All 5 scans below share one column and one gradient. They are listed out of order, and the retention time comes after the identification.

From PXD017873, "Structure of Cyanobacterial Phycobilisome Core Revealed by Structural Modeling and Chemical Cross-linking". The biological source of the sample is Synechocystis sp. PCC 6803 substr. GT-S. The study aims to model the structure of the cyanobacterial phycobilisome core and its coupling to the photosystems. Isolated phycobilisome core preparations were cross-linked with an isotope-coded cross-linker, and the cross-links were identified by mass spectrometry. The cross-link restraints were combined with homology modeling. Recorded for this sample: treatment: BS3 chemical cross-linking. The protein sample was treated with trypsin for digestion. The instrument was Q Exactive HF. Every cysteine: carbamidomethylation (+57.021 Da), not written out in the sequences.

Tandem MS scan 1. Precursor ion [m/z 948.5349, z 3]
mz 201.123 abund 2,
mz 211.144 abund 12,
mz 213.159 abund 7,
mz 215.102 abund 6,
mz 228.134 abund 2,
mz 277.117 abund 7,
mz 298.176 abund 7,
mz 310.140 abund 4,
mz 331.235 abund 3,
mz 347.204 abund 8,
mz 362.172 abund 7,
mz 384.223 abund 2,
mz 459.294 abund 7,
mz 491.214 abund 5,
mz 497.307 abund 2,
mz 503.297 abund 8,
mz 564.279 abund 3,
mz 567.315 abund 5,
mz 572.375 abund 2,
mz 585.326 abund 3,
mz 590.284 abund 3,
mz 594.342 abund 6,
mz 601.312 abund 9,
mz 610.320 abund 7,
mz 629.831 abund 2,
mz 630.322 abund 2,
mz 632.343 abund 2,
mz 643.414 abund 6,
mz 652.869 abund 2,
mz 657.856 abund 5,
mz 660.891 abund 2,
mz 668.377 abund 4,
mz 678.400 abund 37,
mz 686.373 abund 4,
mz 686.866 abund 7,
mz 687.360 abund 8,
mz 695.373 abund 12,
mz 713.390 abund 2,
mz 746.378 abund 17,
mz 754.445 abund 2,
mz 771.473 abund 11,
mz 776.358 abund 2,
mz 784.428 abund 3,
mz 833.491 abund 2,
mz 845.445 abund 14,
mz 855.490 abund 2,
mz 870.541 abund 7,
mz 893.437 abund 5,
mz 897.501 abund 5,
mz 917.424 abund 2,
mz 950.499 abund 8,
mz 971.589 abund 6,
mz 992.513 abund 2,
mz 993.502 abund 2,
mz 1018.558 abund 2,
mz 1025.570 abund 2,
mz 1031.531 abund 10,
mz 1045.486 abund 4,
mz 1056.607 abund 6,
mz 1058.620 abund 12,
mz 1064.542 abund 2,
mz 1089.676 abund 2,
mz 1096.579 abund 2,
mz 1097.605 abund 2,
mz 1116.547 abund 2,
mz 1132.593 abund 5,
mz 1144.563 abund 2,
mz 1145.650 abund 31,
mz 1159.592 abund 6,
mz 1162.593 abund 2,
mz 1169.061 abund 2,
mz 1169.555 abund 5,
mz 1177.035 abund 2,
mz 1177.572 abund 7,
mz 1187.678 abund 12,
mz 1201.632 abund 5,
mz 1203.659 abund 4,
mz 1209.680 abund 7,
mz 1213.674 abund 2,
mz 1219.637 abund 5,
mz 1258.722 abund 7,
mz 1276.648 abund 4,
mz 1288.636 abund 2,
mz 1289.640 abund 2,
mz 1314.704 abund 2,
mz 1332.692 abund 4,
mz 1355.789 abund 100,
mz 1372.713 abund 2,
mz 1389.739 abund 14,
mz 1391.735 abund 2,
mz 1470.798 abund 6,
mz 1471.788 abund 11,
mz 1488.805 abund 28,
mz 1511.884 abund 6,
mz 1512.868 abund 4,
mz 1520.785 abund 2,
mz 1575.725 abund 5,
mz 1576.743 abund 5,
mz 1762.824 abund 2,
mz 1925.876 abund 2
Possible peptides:
- VLNGLKETYNSLGVPISSTVQAIQAIK (near certain)
Matched peaks: {"201.12": "SL internal", "211.14": "PI internal", "213.16": "b2", "228.13": "LN internal", "298.18": "PIS internal", "331.24": "y3", "384.22": "b4", "459.29": "y4", "497.31": "b5", "572.38": "y5", "585.33": "PISSTV internal", "601.31": "b11-H2O 2+", "610.32": "b11 2+", "643.41": "y6", "657.86": "b12-H2O 2+", "678.40": "y13 2+", "686.37": "b13-H2O 2+", "686.87": "b13-NH3 2+", "695.37": "b13 2+", "754.45": "b7", "771.47": "y7", "784.43": "b15-H2O 2+", "855.49": "b8", "870.54": "y8", "971.59": "y9", "1018.56": "b9", "1058.62": "y10", "1132.59": "b10", "1145.65": "y11", "1201.63": "b11-H2O", "1219.64": "b11", "1258.72": "y12", "1314.70": "b12-H2O", "1355.79": "y13", "1372.71": "b13-NH3", "1389.74": "b13", "1470.80": "b14-H2O", "1471.79": "b14-NH3", "1488.81": "b14", "1511.88": "y15"}
RT: 76.3 min

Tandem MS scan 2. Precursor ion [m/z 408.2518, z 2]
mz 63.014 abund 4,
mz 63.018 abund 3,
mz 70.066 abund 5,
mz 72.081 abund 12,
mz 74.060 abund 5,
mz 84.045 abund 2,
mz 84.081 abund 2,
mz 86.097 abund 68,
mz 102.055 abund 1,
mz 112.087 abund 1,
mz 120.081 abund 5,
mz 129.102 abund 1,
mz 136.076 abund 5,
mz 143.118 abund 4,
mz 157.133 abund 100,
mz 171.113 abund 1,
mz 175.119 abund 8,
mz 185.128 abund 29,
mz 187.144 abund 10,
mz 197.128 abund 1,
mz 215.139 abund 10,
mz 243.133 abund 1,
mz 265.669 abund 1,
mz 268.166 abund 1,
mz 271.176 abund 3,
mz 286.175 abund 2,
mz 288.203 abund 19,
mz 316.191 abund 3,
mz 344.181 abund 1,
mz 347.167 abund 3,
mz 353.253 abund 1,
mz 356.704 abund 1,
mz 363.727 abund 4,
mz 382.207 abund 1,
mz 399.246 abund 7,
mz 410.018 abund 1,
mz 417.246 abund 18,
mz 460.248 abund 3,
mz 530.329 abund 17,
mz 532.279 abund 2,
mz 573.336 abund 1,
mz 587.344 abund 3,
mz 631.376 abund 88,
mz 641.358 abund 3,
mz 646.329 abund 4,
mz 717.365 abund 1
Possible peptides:
- AITLEIR (near certain)
Matched peaks: {"74.06": "imm. T", "84.05": "imm. E-H2O", "86.10": "imm. L/I", "102.06": "imm. E", "112.09": "imm. R-NH3", "157.13": "a2", "175.12": "y1", "185.13": "b2", "187.14": "IT-CO internal", "197.13": "IT-H2O internal", "215.14": "IT internal", "243.13": "LE internal", "265.67": "y4 2+", "268.17": "b3-H2O", "271.18": "y2-NH3", "286.18": "b3", "288.20": "y2", "316.19": "y5 2+", "344.18": "TLE internal", "363.73": "y6-H2O 2+", "399.25": "precursor-H2O 2+", "417.25": "y3", "530.33": "y4", "631.38": "y5"}
RT: 43.9 min

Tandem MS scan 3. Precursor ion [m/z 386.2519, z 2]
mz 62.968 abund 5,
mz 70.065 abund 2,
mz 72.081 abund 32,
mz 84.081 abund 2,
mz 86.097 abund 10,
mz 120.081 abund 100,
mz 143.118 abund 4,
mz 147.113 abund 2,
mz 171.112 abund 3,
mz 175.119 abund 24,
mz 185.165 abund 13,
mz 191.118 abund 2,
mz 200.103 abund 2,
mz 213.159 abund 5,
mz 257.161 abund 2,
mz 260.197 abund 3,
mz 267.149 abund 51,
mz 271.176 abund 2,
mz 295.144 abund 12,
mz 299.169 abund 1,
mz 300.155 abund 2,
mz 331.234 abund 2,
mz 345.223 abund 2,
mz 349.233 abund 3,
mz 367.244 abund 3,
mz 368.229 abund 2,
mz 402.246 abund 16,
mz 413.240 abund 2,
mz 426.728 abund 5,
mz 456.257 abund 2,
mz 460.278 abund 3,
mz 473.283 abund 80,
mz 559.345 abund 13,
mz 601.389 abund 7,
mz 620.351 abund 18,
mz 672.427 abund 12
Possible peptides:
- VLVEAIK (near certain)
Matched peaks: {"72.08": "imm. V", "84.08": "imm. K-NH3", "86.10": "imm. L/I", "147.11": "y1", "185.17": "a2", "213.16": "b2", "260.20": "y2", "300.16": "VEA internal", "331.23": "y3", "413.24": "LVEA internal", "460.28": "y4", "559.35": "y5", "672.43": "y6"}
RT: 34.6 min

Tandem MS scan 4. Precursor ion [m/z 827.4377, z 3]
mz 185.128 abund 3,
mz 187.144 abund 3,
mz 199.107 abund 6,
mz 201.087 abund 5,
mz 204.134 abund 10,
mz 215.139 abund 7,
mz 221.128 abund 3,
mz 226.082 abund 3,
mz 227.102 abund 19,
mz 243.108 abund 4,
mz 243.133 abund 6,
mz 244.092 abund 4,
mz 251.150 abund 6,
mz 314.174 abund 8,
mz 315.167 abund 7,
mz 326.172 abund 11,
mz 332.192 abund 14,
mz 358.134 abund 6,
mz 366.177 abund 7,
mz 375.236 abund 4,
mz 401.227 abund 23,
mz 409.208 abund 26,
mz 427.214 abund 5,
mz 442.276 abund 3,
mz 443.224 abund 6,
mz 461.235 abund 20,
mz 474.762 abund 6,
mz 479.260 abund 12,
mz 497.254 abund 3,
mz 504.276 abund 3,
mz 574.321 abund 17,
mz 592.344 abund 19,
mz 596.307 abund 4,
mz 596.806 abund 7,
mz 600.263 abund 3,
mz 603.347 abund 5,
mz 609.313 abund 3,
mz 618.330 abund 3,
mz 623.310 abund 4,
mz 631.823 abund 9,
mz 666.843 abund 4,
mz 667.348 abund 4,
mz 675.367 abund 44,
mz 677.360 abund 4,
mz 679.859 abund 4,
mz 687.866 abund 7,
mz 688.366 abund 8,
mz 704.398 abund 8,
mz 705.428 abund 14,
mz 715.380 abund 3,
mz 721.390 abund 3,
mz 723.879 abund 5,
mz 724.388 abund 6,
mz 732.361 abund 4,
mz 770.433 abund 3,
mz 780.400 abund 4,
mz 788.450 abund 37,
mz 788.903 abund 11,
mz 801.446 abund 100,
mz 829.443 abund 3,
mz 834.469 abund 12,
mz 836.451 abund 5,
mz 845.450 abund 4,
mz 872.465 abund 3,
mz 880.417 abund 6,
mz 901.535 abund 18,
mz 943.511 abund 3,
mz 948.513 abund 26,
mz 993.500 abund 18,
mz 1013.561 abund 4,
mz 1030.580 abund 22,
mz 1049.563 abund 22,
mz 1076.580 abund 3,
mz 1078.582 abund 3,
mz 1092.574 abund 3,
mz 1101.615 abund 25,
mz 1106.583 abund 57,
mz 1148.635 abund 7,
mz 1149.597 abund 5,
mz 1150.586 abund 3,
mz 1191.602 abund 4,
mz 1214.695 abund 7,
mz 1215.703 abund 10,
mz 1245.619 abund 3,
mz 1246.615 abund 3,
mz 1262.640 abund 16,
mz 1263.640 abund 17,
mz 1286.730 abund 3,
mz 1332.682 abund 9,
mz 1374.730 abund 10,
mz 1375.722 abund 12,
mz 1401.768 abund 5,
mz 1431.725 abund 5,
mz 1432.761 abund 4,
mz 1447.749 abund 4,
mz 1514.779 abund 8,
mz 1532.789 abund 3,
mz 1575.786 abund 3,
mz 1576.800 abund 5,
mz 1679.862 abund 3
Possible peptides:
- SAINELDHILPEVTFPTVESLR (near certain)
Matched peaks: {"326.17": "PEV internal", "366.18": "LDH internal", "375.24": "y3", "401.23": "y7 2+", "474.76": "y8 2+", "479.26": "LDHI internal", "497.25": "b9 2+", "504.28": "y4", "603.35": "y5", "666.84": "b12 2+", "667.35": "b12 2+ isotope", "687.87": "y12 2+", "688.37": "y12 2+ isotope", "704.40": "y6", "801.45": "y7", "880.42": "b8", "948.51": "y8", "993.50": "b9", "1049.56": "y9", "1078.58": "a10", "1106.58": "b10", "1148.64": "y10", "1332.68": "b12", "1374.73": "y12", "1375.72": "y12 isotope", "1514.78": "b14-H2O", "1532.79": "b14", "1679.86": "b15"}
RT: 81.4 min

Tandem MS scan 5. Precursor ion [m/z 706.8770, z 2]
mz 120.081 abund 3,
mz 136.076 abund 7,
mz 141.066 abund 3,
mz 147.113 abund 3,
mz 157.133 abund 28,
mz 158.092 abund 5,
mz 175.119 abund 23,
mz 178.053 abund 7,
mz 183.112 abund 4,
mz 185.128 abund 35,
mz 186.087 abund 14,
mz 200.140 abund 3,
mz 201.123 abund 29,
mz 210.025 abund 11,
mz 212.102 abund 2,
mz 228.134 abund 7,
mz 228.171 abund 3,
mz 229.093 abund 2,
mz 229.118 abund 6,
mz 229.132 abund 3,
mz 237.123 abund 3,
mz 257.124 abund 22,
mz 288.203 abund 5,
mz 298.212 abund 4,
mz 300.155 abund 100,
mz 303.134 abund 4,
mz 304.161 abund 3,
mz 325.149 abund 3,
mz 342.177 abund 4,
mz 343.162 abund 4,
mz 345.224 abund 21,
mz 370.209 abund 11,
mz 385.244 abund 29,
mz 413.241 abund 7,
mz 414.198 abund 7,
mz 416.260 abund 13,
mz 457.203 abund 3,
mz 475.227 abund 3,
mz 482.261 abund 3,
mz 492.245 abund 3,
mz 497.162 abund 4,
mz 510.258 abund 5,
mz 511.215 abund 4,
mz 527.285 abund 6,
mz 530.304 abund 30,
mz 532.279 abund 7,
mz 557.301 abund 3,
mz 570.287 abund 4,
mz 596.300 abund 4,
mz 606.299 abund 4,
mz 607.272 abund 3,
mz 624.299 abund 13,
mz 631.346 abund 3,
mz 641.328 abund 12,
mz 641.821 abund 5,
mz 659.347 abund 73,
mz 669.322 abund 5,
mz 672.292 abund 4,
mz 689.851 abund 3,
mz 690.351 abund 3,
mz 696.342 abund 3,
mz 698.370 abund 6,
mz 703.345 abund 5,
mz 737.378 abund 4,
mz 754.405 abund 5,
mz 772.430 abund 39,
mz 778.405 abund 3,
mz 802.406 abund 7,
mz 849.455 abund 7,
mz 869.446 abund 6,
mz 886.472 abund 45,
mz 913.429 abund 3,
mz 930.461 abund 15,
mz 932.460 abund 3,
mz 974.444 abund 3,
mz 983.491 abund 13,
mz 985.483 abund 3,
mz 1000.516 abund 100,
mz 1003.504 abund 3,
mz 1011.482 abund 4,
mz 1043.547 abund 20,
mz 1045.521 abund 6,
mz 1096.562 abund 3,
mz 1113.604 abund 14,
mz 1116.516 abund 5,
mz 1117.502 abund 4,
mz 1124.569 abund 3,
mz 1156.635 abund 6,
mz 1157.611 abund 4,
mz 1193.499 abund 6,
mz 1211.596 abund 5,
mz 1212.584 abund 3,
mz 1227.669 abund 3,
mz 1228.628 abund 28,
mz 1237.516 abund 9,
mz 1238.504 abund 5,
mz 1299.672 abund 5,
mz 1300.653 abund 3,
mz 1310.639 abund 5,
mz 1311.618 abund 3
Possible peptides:
- LADINNLENAGIR (near certain)
Matched peaks: {"157.13": "a2", "158.09": "y1-NH3", "175.12": "y1", "185.13": "b2", "186.09": "NA internal", "200.14": "IN-CO internal", "201.12": "DI-CO internal", "228.13": "IN internal", "229.09": "NN internal", "229.12": "DI internal", "288.20": "y2", "300.16": "b3", "342.18": "INN internal", "343.16": "DIN internal", "345.22": "y3", "385.24": "a4", "413.24": "b4", "414.20": "ADIN internal", "416.26": "y4", "457.20": "DINN internal", "492.25": "y9-NH3 2+", "510.26": "b5-NH3", "527.29": "b5", "530.30": "y5", "557.30": "y10 2+", "606.30": "y11-NH3 2+", "624.30": "b6-NH3", "641.33": "b6", "641.82": "y12-NH3 2+", "659.35": "y6", "698.37": "precursor-NH3 2+", "737.38": "b7-NH3", "754.41": "b7", "772.43": "y7", "869.45": "y8-NH3", "886.47": "y8", "983.49": "y9-NH3", "1000.52": "y9", "1113.60": "y10", "1211.60": "y11-NH3", "1228.63": "y11", "1299.67": "y12"}
RT: 49.0 min